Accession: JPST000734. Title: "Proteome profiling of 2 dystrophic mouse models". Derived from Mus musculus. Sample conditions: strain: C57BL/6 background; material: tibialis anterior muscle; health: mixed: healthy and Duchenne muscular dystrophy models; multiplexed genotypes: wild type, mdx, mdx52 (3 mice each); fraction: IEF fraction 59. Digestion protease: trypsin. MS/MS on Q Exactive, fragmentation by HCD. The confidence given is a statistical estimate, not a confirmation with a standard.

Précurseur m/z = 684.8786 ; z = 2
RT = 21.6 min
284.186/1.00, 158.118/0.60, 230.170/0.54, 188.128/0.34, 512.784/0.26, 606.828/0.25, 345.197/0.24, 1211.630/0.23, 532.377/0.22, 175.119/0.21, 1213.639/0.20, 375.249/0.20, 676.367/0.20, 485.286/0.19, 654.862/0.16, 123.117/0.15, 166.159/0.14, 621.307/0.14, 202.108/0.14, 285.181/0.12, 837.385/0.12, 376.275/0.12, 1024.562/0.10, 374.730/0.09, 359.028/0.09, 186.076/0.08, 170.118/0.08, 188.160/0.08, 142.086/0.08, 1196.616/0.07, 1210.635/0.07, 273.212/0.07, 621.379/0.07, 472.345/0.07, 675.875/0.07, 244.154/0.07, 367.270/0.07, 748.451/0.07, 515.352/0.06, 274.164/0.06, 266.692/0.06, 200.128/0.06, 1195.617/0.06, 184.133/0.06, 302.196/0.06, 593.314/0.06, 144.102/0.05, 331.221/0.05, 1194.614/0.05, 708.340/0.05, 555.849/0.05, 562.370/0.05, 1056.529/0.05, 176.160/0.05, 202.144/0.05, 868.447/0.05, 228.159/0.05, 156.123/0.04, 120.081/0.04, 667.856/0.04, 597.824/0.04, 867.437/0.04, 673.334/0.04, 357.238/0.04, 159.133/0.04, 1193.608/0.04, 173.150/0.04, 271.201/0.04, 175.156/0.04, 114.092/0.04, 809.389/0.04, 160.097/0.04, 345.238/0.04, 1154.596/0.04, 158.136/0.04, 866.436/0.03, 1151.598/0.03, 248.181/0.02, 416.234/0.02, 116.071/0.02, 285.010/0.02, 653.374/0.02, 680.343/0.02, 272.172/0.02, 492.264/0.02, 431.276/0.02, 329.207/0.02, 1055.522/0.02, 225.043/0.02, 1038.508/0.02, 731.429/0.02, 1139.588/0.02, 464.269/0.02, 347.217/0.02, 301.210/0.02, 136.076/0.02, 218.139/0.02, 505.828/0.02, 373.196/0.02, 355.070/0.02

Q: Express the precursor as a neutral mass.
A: Result 1367.743 Da; calc: (m/z − 1.00728) × 2.

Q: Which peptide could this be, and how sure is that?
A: (+229.16)-DFESEK(+229.16)R (confident)

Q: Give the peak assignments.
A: 120.081 = imm. F | 175.119 = y1 | 230.170 = tag ion | 345.197 = b1 | 374.730 = y4^2 | 464.269 = a2 | 492.264 = b2 | 512.784 = y6^2 | 515.352 = y2-17 | 532.377 = y2 | 593.314 = a3 | 597.824 = b6^2 | 621.307 = b3 | 675.875 = precursor-18^2 | 676.367 = precursor-17^2 | 680.343 = a4 | 708.340 = b4 | 731.429 = y4-17 | 748.451 = y4 | 809.389 = a5 | 837.385 = b5 | 1024.562 = y6

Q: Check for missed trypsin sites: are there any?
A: 1 in total, after K6.

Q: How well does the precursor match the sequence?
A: Computed m/z 684.8798, giving -1.8 ppm error.

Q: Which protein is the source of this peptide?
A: Unconventional myosin-XVIIIa (Myo18a, Q9JMH9), residues 1643 to 1649.